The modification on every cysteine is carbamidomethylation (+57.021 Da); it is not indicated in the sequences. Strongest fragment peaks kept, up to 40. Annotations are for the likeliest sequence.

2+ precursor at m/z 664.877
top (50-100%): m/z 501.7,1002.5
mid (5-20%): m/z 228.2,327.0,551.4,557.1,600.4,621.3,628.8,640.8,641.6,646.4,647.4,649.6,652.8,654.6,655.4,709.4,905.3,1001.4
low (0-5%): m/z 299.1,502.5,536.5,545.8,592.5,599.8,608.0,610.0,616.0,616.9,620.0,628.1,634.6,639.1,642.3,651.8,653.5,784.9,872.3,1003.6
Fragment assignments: 709.4 y5, 905.3 y7, 1002.5 y8, 501.7 y8^2, 551.4 y9^2, 228.2 b3, 872.3 b9, 299.1 a4, 655.4 p-H2O^2, 1003.6 y8 M+1
Peptide candidates:
1. GAVVPPVHDIYR(+6.02) (99%)
Modifications: a heavy SILAC label on R12
Chemical formula: C55[13C]6H95N17O16
Share of listed intensity explained: 56%
Bonds covered: 5 of 11
Neutral mass: 1327.739 Da
Residues whose order the peaks leave open: G1-V3, P6-V7, H8-D9, I10-R12

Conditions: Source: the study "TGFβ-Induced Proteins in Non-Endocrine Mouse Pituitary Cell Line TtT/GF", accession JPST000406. Organism(s): Mus musculus. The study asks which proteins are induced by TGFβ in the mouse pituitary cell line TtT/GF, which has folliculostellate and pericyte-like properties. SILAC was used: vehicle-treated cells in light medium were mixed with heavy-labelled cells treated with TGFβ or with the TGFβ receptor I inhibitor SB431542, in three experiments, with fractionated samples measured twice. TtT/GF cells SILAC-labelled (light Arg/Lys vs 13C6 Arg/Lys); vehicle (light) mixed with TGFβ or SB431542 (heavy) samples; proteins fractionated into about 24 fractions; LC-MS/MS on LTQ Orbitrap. Recorded for this sample: strain: TtT/GF; material: cultured cells; silac mix: vehicle (light) and SB431542 TGFβ receptor I inhibitor (heavy); fraction: fraction 16. The enzyme used for digestion was trypsin. Measured on LTQ Orbitrap. MS2 resolution: low (0.5 m/z tolerance).